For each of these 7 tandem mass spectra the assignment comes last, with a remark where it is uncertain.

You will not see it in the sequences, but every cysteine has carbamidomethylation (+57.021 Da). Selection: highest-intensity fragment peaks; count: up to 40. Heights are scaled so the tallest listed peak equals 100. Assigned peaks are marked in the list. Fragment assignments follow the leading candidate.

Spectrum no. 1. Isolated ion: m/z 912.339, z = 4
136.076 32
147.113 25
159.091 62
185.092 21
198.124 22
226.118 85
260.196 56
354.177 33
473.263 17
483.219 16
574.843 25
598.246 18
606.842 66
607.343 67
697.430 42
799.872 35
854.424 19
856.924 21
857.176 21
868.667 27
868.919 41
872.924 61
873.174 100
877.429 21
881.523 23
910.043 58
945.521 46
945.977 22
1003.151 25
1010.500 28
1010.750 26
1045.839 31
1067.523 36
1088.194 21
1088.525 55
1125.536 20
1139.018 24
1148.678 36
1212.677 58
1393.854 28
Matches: not identified

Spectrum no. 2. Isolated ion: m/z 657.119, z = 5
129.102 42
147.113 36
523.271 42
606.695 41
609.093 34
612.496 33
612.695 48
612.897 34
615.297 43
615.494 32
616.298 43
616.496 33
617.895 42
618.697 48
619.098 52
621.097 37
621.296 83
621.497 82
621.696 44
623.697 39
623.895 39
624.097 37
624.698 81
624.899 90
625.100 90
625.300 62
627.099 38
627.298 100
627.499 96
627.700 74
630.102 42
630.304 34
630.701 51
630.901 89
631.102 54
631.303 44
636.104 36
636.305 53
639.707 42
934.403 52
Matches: unidentified

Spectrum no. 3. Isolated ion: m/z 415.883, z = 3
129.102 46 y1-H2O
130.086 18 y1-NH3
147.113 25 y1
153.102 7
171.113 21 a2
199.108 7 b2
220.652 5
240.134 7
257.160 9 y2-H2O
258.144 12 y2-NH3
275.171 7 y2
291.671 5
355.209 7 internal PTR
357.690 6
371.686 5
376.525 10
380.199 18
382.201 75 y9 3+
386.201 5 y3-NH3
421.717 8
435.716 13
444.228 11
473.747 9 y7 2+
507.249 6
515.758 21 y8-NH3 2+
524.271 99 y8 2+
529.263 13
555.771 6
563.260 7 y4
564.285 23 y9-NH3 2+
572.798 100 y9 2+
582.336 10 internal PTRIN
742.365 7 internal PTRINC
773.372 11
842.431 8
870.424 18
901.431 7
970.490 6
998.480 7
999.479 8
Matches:
- TPTRINCQQK	98%
Formula: C50H88N18O17S | From protein: NFX1-type zinc finger-containing protein 1-like (LOC113498514, A0A7E5W1E6) | Organism: Trichoplusia ni

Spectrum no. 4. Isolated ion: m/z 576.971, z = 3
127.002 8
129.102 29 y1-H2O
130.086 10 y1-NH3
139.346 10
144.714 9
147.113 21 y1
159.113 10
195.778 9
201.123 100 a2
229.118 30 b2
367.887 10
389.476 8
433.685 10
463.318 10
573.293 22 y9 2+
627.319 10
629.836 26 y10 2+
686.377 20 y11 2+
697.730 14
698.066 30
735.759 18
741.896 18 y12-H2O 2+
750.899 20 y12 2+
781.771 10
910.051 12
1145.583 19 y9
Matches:
- DLELIENDRLEELK	90%
Formula: C74H125N19O28 | From protein: Uncharacterized protein LOC113505135 (LOC113505135, A0A7E5WSA1) | Organism: Trichoplusia ni

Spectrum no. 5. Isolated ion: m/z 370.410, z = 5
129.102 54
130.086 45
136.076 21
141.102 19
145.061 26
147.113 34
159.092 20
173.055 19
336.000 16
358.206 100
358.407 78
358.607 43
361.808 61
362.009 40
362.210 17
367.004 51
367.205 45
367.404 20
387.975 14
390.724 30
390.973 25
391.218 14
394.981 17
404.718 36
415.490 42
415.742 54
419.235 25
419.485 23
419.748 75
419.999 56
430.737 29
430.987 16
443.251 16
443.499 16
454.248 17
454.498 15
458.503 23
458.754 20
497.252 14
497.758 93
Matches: no peptide assigned

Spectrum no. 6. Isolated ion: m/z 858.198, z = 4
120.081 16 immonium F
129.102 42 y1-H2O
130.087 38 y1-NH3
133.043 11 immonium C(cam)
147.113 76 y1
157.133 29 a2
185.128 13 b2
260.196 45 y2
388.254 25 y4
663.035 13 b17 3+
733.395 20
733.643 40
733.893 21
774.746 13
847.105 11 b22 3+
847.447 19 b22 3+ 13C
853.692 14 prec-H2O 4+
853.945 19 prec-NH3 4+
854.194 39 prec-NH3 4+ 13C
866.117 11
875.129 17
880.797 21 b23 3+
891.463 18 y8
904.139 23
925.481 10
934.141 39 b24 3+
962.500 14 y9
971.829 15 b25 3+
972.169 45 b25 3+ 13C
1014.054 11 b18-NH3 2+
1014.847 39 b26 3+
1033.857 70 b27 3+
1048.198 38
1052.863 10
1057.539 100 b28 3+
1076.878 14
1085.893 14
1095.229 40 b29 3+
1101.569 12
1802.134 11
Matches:
- ALAEDLYRQRSLLIMGRGYNFATCLEGALK	90%
Formula: C151H245N43O44S2 | From protein: glutamine--fructose-6-phosphate transaminase (isomerizing) (LOC113492741, A0A7E5VD55) | Organism: Trichoplusia ni

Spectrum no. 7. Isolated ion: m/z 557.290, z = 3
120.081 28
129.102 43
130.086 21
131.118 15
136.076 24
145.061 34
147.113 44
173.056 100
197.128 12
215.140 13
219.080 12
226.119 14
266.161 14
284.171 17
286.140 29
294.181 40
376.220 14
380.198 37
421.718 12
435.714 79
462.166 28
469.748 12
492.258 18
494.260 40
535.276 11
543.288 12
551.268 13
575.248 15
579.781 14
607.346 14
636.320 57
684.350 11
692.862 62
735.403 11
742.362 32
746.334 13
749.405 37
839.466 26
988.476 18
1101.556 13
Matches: unassigned

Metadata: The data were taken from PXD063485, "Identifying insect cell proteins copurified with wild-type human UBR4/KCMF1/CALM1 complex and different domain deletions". Sample from Trichoplusia ni. The proteins underwent trypsin digestion. MS2 spectra: HCD, acquired on Orbitrap Exploris 480.